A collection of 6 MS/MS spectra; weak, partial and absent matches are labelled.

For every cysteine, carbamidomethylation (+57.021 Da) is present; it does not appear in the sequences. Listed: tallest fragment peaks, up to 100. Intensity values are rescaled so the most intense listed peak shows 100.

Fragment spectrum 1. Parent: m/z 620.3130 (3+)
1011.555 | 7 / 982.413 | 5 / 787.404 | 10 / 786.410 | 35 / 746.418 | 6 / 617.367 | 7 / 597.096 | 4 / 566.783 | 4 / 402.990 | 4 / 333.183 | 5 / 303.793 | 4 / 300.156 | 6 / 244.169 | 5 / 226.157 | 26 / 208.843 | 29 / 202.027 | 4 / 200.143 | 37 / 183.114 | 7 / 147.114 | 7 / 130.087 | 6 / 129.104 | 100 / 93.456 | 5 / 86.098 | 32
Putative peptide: no reliable match

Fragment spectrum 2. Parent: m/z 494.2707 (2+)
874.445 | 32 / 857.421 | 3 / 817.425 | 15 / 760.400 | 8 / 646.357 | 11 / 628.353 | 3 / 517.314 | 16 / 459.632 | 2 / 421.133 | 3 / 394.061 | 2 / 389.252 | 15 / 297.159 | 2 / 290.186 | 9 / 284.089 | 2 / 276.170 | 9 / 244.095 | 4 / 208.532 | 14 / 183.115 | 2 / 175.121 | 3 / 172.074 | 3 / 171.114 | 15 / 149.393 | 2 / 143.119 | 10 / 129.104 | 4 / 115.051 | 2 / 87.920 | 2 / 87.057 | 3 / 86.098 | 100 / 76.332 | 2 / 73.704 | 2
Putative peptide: unidentified

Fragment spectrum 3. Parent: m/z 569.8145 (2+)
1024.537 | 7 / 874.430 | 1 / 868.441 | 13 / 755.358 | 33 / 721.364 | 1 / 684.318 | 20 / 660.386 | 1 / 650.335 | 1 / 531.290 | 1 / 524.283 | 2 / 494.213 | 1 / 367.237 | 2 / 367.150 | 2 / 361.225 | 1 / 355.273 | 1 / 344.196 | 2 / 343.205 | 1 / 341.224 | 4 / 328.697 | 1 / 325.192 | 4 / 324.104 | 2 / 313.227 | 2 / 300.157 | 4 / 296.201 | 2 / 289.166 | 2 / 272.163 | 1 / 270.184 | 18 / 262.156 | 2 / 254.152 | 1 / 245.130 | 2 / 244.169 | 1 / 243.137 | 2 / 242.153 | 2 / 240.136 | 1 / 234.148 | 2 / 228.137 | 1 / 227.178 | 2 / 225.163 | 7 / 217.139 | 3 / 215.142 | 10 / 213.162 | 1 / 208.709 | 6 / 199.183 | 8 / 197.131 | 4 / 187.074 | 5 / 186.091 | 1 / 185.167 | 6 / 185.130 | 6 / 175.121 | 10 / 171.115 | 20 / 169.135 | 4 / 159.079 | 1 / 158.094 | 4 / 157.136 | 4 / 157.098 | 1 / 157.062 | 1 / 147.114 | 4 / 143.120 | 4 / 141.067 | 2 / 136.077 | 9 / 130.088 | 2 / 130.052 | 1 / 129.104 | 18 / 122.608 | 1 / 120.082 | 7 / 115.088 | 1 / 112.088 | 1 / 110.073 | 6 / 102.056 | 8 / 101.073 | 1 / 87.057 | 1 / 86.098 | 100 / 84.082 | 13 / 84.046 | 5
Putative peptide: unassigned

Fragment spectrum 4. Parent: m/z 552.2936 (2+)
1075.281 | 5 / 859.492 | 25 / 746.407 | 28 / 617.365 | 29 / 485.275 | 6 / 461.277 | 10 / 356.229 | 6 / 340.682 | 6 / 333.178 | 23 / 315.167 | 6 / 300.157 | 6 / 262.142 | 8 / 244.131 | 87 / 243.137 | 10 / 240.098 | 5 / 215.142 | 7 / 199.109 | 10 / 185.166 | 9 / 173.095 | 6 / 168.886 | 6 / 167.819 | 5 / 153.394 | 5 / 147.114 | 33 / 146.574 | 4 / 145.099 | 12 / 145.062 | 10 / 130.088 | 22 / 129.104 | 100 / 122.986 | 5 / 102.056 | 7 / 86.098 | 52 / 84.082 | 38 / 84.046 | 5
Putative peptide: KN[Deamidated]NVWDKAK (prob. 75%); else KNN[Deamidated]VWDKAK (prob. 20%)
Localization is not certain.
Ions assigned (best match):
84.082  immonium K-NH3
129.104  y1-H2O
130.088  y1-NH3
147.114  y1
244.131  b2
315.167  y5-H2O++
461.277  y4
746.407  y6

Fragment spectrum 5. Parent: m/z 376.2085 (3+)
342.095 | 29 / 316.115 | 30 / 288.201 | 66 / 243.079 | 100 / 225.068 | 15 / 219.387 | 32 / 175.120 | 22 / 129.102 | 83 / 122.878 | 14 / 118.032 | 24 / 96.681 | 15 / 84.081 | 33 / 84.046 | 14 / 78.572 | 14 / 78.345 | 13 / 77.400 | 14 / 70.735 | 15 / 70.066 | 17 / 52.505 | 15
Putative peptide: not identified

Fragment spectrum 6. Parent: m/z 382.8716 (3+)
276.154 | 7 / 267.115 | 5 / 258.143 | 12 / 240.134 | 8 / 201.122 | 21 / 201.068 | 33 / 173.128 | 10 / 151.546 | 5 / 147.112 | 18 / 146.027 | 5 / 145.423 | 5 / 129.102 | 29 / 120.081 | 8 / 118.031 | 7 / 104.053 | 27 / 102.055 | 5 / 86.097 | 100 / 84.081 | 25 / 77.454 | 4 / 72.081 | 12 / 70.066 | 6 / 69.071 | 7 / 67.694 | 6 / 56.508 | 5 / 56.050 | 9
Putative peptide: no peptide assigned

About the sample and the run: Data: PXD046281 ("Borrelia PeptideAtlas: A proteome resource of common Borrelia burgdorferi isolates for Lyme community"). Source species: Borreliella burgdorferi.